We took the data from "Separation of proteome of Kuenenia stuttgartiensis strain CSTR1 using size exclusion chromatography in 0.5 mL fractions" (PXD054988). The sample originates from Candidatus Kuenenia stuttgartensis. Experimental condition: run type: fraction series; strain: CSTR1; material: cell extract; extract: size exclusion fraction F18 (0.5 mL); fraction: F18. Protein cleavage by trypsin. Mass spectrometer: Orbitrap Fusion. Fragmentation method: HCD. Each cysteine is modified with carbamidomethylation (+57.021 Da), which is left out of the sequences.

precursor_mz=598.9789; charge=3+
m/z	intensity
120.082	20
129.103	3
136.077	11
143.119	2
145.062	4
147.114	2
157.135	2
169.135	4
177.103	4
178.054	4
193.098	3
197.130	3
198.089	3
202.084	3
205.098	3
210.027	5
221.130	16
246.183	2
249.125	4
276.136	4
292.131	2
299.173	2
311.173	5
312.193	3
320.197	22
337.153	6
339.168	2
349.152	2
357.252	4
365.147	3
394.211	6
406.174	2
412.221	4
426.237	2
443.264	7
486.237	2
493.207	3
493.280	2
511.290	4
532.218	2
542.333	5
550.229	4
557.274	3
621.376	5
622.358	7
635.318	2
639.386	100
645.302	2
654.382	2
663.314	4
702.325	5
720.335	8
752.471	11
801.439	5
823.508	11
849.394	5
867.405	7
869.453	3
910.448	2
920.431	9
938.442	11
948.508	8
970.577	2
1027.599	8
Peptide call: no reliable match